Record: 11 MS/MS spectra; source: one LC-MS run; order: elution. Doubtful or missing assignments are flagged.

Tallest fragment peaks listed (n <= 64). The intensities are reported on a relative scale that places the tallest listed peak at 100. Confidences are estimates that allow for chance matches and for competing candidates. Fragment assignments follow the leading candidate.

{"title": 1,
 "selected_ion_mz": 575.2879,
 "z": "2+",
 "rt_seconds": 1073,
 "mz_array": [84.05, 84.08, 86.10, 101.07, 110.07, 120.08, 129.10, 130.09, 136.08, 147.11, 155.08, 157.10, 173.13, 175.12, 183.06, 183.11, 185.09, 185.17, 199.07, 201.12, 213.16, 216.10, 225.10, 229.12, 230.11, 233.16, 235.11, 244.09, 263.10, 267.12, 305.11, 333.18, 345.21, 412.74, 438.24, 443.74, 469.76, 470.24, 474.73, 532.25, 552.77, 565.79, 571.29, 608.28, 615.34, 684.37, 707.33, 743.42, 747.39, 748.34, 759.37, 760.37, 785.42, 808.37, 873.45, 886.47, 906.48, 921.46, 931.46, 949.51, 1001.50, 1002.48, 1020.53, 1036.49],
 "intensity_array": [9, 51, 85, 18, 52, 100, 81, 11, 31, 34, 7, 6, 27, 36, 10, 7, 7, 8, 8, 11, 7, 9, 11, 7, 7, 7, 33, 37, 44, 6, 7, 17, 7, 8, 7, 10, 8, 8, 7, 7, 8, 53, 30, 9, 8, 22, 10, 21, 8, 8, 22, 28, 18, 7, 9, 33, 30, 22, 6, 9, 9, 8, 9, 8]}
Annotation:
147.11 → y1
333.18 → y3
470.24 → y4
571.29 → y5
684.37 → y6
785.42 → y7
886.47 → y8
443.74 → y8^2+
1001.50 → y9
263.10 → b2
129.10 → y1-H2O
130.09 → y1-NH3
235.11 → a2
565.79 → prec-H2O^2+
84.08 → imm. K-NH3
86.10 → imm. L/I
110.07 → imm. H
120.08 → imm. F
Putative peptide: FDTTITHADK at M+1
Confidence in the match: good

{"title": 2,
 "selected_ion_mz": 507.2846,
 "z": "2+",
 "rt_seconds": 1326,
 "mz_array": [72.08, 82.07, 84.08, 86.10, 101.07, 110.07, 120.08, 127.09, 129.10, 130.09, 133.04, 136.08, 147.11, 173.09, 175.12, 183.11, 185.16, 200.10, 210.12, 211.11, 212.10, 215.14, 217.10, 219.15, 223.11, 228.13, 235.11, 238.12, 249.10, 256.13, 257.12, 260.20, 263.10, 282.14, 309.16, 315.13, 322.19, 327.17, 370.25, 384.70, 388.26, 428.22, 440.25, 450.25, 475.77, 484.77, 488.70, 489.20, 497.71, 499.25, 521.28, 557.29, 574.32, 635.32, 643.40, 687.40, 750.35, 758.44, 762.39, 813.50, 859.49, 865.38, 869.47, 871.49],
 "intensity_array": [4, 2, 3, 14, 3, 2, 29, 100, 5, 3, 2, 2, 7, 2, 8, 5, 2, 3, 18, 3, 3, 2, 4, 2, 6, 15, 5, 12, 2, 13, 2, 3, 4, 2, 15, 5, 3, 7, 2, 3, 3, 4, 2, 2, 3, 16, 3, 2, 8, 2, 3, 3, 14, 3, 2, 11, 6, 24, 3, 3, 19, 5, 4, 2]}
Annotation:
147.11 → y1
260.20 → y2
388.26 → y3
574.32 → y5
687.40 → y6
758.44 → y7
859.49 → y8
256.13 → b2
327.17 → b3
440.25 → b4
129.10 → y1-H2O
130.09 → y1-NH3
370.25 → y3-H2O
557.29 → y5-NH3
238.12 → b2-H2O
309.16 → b3-H2O
127.09 → a1
228.13 → a2
173.09 → internal-TA
315.13 → internal-GEQ
428.22 → internal-IGEQ
84.08 → imm. K-NH3
86.10 → imm. L/I
101.07 → imm. Q
Putative peptide: (cam)-PTAIGEQIK
Confidence in the match: fair

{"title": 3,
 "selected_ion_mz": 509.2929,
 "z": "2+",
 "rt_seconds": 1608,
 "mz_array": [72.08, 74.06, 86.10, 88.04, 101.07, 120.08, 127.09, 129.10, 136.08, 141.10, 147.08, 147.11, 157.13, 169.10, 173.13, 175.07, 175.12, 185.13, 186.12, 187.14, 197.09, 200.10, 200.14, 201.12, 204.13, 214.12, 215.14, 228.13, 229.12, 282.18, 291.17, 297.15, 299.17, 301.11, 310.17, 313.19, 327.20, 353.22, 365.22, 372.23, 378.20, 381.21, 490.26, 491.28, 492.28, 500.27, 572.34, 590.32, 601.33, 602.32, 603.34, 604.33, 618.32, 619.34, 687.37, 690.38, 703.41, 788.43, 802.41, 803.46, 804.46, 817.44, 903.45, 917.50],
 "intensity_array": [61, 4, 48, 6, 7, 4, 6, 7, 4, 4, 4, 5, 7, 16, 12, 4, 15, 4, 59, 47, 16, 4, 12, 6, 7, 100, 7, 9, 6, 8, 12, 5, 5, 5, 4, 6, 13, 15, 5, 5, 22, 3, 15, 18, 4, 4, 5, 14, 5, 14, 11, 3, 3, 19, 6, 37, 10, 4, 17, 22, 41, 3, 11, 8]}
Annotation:
147.11 → y1
204.13 → y2
291.17 → y3
378.20 → y4
491.28 → y5
619.34 → y6
310.17 → y6^2+
690.38 → y7
803.46 → y8
917.50 → y9
214.12 → b2
327.20 → b3
129.10 → y1-H2O
601.33 → y6-H2O
602.32 → y6-NH3
197.09 → b2-NH3
381.21 → b4-NH3
186.12 → a2
147.08 → internal-SS-CO
157.13 → internal-LA-CO
173.13 → internal-LS-CO
175.07 → internal-SS
185.13 → internal-LA
200.10 → internal-AQ
200.14 → internal-NL-CO
201.12 → internal-LS
228.13 → internal-NL
299.17 → internal-NLA
313.19 → internal-LAQ
72.08 → imm. V
86.10 → imm. L/I
101.07 → imm. Q
804.46 → y8 isotope
Putative peptide: VNLAQLSSGK at M+1
Confidence in the match: firm

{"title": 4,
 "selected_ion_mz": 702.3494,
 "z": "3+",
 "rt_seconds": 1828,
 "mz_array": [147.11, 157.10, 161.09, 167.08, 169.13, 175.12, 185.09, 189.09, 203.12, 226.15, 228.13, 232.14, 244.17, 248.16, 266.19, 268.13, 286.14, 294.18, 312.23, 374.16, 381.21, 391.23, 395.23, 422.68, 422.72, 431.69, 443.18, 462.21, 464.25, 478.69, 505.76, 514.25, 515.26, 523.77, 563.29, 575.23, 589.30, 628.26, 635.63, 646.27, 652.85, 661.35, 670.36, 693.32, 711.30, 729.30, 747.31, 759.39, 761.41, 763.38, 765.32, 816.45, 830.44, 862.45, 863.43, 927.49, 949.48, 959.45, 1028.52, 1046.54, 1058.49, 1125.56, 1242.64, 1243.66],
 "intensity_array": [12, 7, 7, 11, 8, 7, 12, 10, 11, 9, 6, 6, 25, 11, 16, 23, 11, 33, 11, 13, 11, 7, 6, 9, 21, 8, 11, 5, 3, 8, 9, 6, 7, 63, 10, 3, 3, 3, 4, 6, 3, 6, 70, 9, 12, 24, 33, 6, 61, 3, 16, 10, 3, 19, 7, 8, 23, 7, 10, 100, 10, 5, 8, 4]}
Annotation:
147.11 → y1
248.16 → y2
761.41 → y7
381.21 → y7^2+
862.45 → y8
949.48 → y9
1046.54 → y10
523.77 → y10^2+
1242.64 → y12
670.36 → y13^2+
189.09 → b2
765.32 → b8
1058.49 → b11
422.72 → y8-H2O^2+
1028.52 → y10-H2O
515.26 → y10-NH3^2+
661.35 → y13-H2O^2+
575.23 → b6-H2O
646.27 → b7-H2O
747.31 → b8-H2O
161.09 → a2
157.10 → internal-PS-CO
167.08 → internal-PS-H2O
185.09 → internal-PS
268.13 → internal-PST-H2O
286.14 → internal-PST
294.18 → internal-PPV
391.23 → internal-PPVP
395.23 → internal-TPPV
Putative peptide: TSSESTATPPVPSTPSTEVTK at M+1
Confidence in the match: good

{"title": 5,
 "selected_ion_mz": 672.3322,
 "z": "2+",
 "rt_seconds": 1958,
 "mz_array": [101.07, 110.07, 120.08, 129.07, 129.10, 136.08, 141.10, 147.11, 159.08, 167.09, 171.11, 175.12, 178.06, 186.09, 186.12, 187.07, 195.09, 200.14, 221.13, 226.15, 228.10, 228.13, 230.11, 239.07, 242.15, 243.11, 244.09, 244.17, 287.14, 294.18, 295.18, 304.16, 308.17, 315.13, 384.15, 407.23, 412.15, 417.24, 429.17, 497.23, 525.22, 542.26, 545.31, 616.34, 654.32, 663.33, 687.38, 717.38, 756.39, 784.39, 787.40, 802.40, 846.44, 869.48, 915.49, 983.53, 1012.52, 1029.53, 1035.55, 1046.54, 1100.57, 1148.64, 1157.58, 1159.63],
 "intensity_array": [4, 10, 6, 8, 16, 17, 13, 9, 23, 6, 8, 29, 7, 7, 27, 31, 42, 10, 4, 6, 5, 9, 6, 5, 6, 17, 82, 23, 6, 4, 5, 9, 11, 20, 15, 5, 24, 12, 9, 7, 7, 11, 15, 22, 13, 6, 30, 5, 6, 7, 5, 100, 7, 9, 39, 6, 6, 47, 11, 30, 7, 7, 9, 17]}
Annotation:
175.12 → y1
304.16 → y2
417.24 → y3
545.31 → y4
616.34 → y5
687.38 → y6
802.40 → y7
915.49 → y8
1029.53 → y9
1100.57 → y10
187.07 → b2
244.09 → b3
315.13 → b4
429.17 → b5
542.26 → b6
287.14 → y2-NH3
784.39 → y7-H2O
412.15 → b5-NH3
159.08 → a2
663.33 → prec-H2O^2+
129.07 → internal-AG
186.09 → internal-AN
200.14 → internal-NL-CO
228.13 → internal-NL
242.15 → internal-QL
243.11 → internal-GAN
101.07 → imm. Q
Putative peptide: DAGANLS(fo)AAQLER
Confidence in the match: good

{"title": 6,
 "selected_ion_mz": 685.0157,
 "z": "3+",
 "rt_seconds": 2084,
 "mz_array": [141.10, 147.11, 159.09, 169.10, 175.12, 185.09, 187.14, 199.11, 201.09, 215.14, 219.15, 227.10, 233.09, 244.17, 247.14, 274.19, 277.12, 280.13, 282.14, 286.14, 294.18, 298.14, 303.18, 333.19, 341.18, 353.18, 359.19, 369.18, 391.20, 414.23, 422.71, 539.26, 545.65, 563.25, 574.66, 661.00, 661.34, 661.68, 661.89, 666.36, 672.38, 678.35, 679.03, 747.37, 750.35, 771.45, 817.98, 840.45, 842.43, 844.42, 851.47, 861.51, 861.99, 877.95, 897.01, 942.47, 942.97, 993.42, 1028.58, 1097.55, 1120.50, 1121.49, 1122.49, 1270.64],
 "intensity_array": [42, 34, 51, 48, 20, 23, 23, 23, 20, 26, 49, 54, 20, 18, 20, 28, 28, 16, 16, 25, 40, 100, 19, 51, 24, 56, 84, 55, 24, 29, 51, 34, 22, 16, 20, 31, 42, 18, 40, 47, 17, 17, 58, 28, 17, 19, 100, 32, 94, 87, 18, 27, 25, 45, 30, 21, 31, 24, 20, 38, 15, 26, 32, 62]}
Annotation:
147.11 → y1
359.19 → y3
747.37 → y7
844.42 → y8
422.71 → y8^2+
1270.64 → y12
842.43 → y16^2+
877.95 → y17^2+
942.47 → y18^2+
661.00 → y19^3+
169.10 → b2
298.14 → b3
369.18 → b4
341.18 → y3-H2O
280.13 → b3-H2O
539.26 → b11-H2O^2+
141.10 → a2
286.14 → internal-PST
661.34 → y19^3+ isotope
942.97 → y18^2+ isotope
Putative peptide: APEAPSTKPESLPSGMLPDK at M+1
Confidence in the match: good

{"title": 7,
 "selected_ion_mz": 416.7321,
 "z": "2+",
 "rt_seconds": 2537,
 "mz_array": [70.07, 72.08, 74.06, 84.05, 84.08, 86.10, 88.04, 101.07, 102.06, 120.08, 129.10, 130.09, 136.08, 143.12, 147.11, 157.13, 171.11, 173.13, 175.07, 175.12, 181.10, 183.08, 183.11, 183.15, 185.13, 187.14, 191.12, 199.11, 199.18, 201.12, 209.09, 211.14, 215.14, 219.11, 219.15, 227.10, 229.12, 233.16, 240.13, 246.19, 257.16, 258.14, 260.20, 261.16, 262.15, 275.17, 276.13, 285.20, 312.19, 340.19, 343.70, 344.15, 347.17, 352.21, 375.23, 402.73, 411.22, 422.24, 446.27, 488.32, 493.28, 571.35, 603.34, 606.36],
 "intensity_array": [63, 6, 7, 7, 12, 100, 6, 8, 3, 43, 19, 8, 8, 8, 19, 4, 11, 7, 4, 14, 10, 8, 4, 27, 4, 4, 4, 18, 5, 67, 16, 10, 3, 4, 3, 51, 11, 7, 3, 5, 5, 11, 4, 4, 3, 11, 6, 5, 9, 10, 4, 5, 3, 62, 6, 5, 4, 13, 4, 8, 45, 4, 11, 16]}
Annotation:
175.12 → y1
262.15 → y2
375.23 → y3
488.32 → y4
603.34 → y5
229.12 → b2
344.15 → b3
201.12 → a2
72.08 → imm. V
84.05 → imm. E-H2O
86.10 → imm. L/I
88.04 → imm. D
102.06 → imm. E
Putative peptide: VEDILSR at M+1
Confidence in the match: tentative
Alternatives: DLDILSR at M+1 (speculative)
Another sequence also explains some of the peaks.

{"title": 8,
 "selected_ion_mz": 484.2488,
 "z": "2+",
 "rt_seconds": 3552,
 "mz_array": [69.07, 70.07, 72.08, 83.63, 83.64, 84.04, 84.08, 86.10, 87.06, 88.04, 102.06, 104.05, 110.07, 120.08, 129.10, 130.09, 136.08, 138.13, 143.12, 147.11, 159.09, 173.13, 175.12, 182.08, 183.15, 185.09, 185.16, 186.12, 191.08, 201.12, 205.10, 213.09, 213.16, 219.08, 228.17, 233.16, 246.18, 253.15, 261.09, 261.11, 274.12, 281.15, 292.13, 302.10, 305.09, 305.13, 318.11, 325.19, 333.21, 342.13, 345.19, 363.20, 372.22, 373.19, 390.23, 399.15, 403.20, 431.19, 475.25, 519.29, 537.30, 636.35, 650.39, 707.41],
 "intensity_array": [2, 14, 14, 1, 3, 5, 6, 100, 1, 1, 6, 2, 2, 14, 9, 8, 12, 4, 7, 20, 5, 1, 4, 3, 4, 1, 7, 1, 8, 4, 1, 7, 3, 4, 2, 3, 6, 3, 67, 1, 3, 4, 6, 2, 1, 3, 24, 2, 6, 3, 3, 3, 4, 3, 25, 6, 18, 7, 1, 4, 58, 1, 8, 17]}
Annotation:
147.11 → y1
246.18 → y2
333.21 → y3
390.23 → y4
537.30 → y5
650.39 → y6
707.41 → y7
261.09 → b2
318.11 → b3
431.19 → b4
129.10 → y1-H2O
130.09 → y1-NH3
228.17 → y2-H2O
372.22 → y4-H2O
519.29 → y5-H2O
403.20 → a4
205.10 → internal-FG
274.12 → internal-FGS-H2O
292.13 → internal-FGS
72.08 → imm. V
84.08 → imm. K-NH3
86.10 → imm. L/I
120.08 → imm. F
136.08 → imm. Y
Putative peptide: YN(-nh3)GIFGSVK
Confidence in the match: fair

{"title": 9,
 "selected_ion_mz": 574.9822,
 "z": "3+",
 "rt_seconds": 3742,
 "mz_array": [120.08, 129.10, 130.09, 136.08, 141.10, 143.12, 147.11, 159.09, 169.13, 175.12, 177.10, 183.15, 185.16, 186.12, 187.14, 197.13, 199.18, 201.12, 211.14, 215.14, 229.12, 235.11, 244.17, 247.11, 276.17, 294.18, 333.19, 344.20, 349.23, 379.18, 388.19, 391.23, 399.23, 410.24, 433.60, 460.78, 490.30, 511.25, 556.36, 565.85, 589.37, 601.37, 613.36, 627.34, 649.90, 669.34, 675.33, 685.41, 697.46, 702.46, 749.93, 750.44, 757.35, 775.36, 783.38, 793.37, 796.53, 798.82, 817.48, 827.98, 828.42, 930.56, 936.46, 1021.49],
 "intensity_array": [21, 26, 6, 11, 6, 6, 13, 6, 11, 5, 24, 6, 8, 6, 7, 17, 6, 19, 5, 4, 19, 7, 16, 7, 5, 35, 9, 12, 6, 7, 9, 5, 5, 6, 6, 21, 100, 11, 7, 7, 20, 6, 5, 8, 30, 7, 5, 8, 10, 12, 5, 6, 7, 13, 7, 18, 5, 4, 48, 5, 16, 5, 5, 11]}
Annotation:
147.11 → y1
294.18 → y2
197.13 → y3^2+
490.30 → y4
589.37 → y5
702.46 → y6
817.48 → y7
930.56 → y8
333.19 → b2
793.37 → b6
1021.49 → b8
511.25 → b8^2+
129.10 → y1-H2O
130.09 → y1-NH3
276.17 → y2-H2O
775.36 → b6-H2O
388.19 → b6-H2O^2+
177.10 → a1
187.14 → internal-TI-CO
201.12 → internal-ID-CO
215.14 → internal-TI
229.12 → internal-ID
344.20 → internal-PVF
120.08 → imm. F
Putative peptide: (cam)-FKEETTIDLVPVFK
Confidence in the match: tentative
Alternatives: FK(cam)EETTIDLVPVFK (speculative)
These differ only in where the modification sits.

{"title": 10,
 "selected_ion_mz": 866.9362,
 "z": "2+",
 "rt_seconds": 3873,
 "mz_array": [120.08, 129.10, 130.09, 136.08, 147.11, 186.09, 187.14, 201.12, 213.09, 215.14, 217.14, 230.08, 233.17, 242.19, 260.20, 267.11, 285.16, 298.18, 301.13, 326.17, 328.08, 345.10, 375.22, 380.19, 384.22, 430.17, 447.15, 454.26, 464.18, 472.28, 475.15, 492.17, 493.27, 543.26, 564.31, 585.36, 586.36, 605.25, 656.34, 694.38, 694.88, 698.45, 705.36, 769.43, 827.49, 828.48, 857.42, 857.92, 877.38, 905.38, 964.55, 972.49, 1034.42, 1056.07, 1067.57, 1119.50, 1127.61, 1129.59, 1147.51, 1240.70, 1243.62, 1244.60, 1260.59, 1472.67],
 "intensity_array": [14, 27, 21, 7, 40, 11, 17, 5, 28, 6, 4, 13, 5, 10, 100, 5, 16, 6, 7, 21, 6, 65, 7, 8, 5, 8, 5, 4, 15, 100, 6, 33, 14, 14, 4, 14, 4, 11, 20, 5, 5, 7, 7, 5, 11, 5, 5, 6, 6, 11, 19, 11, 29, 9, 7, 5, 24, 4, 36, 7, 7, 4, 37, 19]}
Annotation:
147.11 → y1
260.20 → y2
375.22 → y3
472.28 → y4
585.36 → y5
698.45 → y6
827.49 → y7
964.55 → y8
1127.61 → y9
564.31 → y9^2+
1240.70 → y10
230.08 → b2
345.10 → b3
492.17 → b4
605.25 → b5
905.38 → b7
1034.42 → b8
1147.51 → b9
1260.59 → b10
1472.67 → b12
129.10 → y1-H2O
130.09 → y1-NH3
242.19 → y2-H2O
454.26 → y4-H2O
328.08 → b3-NH3
475.15 → b4-NH3
464.18 → a4
877.38 → a7
857.42 → prec-H2O^2+
857.92 → prec-NH3^2+
213.09 → internal-PD
267.11 → internal-HE
301.13 → internal-YH
326.17 → internal-IPD
380.19 → internal-HEI
430.17 → internal-YHE
493.27 → internal-HEII
543.26 → internal-IYHE
120.08 → imm. F
136.08 → imm. Y
Putative peptide: DNDFIYHEIIPDIK at M+1
Confidence in the match: firm

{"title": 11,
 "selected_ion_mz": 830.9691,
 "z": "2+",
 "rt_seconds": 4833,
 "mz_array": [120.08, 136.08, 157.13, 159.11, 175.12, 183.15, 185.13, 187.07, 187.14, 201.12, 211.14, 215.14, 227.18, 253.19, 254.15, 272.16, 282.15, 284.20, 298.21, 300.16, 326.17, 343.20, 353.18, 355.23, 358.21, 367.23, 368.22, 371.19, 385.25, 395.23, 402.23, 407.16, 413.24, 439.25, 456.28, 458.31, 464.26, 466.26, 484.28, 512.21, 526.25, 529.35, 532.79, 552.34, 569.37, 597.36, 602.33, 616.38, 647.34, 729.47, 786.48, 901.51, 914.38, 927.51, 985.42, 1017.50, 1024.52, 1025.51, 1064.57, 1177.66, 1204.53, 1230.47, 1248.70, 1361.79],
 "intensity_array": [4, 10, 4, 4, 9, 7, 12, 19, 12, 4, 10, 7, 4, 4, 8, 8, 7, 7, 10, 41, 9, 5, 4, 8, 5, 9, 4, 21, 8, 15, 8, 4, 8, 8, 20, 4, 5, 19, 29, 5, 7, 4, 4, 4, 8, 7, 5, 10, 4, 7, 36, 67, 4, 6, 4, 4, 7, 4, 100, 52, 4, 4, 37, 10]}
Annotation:
175.12 → y1
458.31 → y4
529.35 → y5
616.38 → y6
729.47 → y7
786.48 → y8
901.51 → y9
1064.57 → y10
532.79 → y10^2+
1177.66 → y11
1248.70 → y12
1361.79 → y13
187.07 → b2
300.16 → b3
413.24 → b4
484.28 → b5
597.36 → b6
282.15 → b3-H2O
395.23 → b4-H2O
466.26 → b5-H2O
272.16 → a3
385.25 → a4
456.28 → a5
569.37 → a6
157.13 → internal-LA-CO
185.13 → internal-LA
201.12 → internal-LS
227.18 → internal-IL
284.20 → internal-GIL
298.21 → internal-ILA
355.23 → internal-GILA
136.08 → imm. Y
Putative peptide: EGILALYN(deam)GLSAGLLR
Confidence in the match: firm

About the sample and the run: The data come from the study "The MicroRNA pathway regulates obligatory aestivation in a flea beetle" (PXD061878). Species of origin: Psylliodes chrysocephalus. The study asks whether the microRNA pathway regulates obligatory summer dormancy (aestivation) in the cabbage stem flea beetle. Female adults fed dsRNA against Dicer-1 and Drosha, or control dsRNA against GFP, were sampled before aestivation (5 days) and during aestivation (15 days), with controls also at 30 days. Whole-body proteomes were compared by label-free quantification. Sample details: material: whole body, adult females (pool of 4). The digest was prepared with trypsin. Instrument: Q Exactive (fragmentation by HCD).